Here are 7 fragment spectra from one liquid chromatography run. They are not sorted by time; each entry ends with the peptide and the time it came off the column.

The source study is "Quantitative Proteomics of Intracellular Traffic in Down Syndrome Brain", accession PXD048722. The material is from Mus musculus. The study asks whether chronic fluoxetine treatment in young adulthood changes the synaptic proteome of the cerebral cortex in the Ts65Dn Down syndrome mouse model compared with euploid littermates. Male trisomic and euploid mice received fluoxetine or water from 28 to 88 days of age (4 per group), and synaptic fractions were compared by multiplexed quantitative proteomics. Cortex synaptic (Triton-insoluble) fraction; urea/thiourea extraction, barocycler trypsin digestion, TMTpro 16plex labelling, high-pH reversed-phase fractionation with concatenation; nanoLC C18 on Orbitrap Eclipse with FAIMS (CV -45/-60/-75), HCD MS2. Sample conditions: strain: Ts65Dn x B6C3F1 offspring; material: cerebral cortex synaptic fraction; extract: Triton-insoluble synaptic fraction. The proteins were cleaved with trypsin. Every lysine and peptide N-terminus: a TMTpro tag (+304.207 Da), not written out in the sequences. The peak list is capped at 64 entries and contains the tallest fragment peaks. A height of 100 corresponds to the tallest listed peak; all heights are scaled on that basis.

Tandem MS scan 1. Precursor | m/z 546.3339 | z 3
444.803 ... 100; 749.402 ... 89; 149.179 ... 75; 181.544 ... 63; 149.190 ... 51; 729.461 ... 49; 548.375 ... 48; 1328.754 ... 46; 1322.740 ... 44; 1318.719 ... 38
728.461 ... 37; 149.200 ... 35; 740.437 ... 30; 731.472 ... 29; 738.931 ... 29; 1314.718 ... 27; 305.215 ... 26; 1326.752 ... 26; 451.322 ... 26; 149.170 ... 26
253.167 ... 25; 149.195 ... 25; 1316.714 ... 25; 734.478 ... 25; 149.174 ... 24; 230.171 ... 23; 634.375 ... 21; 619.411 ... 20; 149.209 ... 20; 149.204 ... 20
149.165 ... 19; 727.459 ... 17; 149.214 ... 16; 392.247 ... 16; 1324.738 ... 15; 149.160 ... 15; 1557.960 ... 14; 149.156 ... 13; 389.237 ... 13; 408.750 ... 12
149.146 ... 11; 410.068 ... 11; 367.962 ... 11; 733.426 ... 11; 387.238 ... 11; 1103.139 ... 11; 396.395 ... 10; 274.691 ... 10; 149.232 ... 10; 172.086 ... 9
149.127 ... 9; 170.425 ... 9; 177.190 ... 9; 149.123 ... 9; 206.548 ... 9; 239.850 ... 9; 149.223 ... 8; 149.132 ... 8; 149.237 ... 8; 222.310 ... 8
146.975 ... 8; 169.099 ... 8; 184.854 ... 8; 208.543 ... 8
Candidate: SLEDLRAPK
Estimated confidence: 0.99
Lower-ranked matches: none found
Fragment assignments:
y2++	274.691
tag ion	305.215
b1	392.247
y5++	444.803
y1	451.322
y2	548.375
y3	619.411
b3	634.375
b4	749.402
Eluted at 99.7 min

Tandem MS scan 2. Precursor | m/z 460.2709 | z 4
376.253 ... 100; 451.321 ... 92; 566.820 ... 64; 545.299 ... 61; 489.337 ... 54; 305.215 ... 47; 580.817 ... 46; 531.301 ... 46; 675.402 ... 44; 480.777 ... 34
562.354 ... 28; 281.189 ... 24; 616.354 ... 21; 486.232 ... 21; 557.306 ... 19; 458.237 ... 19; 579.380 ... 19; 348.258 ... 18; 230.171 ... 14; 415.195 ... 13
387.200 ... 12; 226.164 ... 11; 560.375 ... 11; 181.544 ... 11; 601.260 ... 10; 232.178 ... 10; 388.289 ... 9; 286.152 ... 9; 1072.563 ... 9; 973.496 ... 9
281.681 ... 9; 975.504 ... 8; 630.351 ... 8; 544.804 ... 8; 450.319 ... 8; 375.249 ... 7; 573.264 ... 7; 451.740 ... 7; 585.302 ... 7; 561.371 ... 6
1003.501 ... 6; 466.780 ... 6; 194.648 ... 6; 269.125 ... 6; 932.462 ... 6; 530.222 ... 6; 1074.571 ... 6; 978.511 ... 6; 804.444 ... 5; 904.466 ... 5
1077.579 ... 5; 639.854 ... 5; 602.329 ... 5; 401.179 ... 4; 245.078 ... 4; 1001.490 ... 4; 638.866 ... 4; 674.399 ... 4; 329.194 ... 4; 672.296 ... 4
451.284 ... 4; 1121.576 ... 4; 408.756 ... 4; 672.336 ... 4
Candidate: ALADEREAVQK
Estimated confidence: 0.99
Lower-ranked matches: none found
Fragment assignments:
y1++	226.164
internal DE	245.078
y2-NH3++	281.681
internal ER	286.152
tag ion	305.215
a1	348.258
y4++	375.249
b1	376.253
internal DER	401.179
internal ERE	415.195
y1	451.321
b6++	480.777
internal EREA	486.232
b2	489.337
internal DERE	530.222
b7++	545.299
b3	560.375
y2-H2O	561.371
y2-NH3	562.354
y2	579.380
b8++	580.817
b9++	630.351
y8++	639.854
b4	675.402
b5	804.444
b7-NH3	1072.563
Eluted at 74.2 min

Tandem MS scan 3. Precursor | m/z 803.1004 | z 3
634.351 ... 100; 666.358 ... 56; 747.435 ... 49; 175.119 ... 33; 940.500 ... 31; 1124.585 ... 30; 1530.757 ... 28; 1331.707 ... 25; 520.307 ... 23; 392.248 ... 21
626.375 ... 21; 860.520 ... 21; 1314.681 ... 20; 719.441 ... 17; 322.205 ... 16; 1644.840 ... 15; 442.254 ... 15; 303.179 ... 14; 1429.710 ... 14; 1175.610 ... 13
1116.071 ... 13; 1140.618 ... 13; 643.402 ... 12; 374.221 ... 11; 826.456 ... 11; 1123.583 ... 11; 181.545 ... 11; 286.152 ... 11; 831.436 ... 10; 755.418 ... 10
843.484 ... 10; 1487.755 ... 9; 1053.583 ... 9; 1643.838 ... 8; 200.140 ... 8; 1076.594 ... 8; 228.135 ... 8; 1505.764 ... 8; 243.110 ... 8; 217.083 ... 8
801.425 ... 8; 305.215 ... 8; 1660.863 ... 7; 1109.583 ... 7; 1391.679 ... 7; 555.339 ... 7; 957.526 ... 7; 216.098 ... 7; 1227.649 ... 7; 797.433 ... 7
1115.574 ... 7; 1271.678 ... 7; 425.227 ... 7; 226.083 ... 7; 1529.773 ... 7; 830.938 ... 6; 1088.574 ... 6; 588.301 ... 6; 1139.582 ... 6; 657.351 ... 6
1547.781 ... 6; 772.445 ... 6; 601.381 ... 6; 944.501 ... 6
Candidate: SQNIITDSSSLNAEAIRQR
Estimated confidence: 0.99
Lower-ranked matches: none found
Fragment assignments:
y1	175.119
internal NI-CO	200.140
internal TD	217.083
internal NI	228.135
internal QN	243.110
y2-NH3	286.152
y2	303.179
tag ion	305.215
y5++	322.205
b1	392.248
y3-NH3	442.254
b2	520.307
y4-NH3	555.339
y5-NH3	626.375
b3	634.351
y5	643.402
y12-H2O++	657.351
y12++	666.358
a4	719.441
b4	747.435
y6-NH3	755.418
y6	772.445
p-NH3+++	797.433
y7-NH3	826.456
y15++	830.938
y15++ 13C	831.436
y7	843.484
b5	860.520
y8-NH3	940.500
y17++	944.501
y8	957.526
y9-NH3	1053.583
b7	1076.594
y10-NH3	1140.618
y11-NH3	1227.649
y12-NH3	1314.681
y12	1331.707
y13-NH3	1429.710
y14-H2O	1529.773
y14-NH3	1530.757
y14	1547.781
y15-NH3	1643.838
y15-NH3 13C	1644.840
y15	1660.863
Eluted at 102.7 min

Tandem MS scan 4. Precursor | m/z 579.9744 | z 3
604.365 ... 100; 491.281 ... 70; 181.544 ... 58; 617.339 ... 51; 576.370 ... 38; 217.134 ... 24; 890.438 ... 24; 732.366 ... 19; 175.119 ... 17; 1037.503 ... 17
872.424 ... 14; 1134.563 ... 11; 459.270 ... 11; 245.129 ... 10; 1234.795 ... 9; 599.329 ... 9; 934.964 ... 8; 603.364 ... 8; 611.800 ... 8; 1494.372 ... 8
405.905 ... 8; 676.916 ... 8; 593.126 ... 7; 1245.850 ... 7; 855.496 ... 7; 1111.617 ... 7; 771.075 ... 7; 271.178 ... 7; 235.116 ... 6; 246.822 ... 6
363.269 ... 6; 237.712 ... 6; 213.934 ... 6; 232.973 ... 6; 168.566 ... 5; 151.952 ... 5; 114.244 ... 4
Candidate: EGLPFGTDGTGNIR
Estimated confidence: 0.99
Lower-ranked matches: none found
Fragment assignments:
y1	175.119
internal PF-CO	217.134
internal PF	245.129
y2-NH3	271.178
y4	459.270
b2	491.281
a3	576.370
y6-H2O	599.329
b3	604.365
y6	617.339
y7	732.366
y9-H2O	872.424
y9	890.438
y10	1037.503
y11	1134.563
Eluted at 123.7 min

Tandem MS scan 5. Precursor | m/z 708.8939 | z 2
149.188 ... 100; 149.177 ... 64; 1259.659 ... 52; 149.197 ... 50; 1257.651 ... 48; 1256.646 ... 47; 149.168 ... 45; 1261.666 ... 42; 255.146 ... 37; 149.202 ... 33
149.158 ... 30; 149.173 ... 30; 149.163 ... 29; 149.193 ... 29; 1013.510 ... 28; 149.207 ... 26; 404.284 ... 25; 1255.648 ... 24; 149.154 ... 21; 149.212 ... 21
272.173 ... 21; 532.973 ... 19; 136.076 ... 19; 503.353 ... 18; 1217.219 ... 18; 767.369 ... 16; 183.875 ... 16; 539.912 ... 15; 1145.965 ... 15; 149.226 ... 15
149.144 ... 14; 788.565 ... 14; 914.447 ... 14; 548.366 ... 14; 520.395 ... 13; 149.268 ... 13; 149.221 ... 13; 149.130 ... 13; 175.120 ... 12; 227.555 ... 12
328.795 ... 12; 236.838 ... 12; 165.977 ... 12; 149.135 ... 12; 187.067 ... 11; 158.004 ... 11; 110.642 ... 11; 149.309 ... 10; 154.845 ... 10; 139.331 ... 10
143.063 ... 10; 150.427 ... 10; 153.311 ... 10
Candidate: VVFSTGSYPR
Estimated confidence: 0.99
Lower-ranked matches: none found
Fragment assignments:
imm(Y)	136.076
y1	175.120
y2-NH3	255.146
y2	272.173
b1	404.284
b2	503.353
y7	767.369
y8	914.447
y9	1013.510
Eluted at 112.6 min

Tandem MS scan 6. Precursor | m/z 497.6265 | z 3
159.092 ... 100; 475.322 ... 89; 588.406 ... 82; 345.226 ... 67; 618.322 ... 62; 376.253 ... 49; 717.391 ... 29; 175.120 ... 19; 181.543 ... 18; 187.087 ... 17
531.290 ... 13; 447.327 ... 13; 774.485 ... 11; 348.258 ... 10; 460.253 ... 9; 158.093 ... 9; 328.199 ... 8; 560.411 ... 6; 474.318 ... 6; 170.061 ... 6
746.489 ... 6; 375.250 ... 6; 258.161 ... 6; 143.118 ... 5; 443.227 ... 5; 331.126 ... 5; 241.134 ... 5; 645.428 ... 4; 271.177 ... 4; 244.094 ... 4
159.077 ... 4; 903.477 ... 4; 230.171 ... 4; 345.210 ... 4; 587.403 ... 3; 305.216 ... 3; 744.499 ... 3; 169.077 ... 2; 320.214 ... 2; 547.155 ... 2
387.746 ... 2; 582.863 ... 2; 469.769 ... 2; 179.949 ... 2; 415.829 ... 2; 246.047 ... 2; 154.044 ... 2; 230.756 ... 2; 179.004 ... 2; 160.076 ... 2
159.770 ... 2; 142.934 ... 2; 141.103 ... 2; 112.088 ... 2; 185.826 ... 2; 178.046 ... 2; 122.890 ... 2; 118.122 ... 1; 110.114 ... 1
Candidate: AVLWVSADGLR
Estimated confidence: 0.99
Lower-ranked matches: none found
Fragment assignments:
imm(R-NH3)	112.088
y1-NH3	158.093
internal SA	159.077
imm(W)	159.092
y1	175.120
internal ADG	244.094
y2-NH3	271.177
tag ion	305.216
y3-NH3	328.199
internal SADG	331.126
y3	345.226
a1	348.258
b1	376.253
y4-NH3	443.227
a2	447.327
y4	460.253
b2	475.322
y5	531.290
a3	560.411
b3	588.406
y6	618.322
y7	717.391
a4	746.489
b4	774.485
y8	903.477
Eluted at 158.1 min

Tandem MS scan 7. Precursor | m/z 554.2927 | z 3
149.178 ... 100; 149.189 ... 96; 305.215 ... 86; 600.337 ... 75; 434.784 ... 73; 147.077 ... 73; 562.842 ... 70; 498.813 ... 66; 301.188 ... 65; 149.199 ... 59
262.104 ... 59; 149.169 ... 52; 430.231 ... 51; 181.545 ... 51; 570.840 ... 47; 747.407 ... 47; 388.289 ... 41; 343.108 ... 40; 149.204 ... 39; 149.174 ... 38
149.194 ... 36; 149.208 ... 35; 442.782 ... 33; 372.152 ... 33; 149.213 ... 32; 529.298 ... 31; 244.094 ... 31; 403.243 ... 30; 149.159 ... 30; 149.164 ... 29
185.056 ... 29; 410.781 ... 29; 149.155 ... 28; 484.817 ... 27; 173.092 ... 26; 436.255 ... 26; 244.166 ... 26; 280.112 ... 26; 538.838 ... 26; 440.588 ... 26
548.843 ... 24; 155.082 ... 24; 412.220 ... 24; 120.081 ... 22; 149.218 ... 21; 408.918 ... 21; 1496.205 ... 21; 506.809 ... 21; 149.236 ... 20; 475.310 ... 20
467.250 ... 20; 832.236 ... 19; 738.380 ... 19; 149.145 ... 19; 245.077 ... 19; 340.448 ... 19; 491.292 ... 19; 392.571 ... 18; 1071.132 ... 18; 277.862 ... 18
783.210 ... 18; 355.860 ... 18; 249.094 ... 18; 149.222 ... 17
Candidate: MKQQM(ox)QDQ
Estimated confidence: 0.95
Lower-ranked matches: none found
Fragment assignments:
y1	147.077
y2-H2O	244.094
y2-NH3	245.077
y2	262.104
tag ion	305.215
y3-H2O	372.152
b2++	434.784
b1	436.255
b3++	498.813
b4++	562.842
Eluted at 54.8 min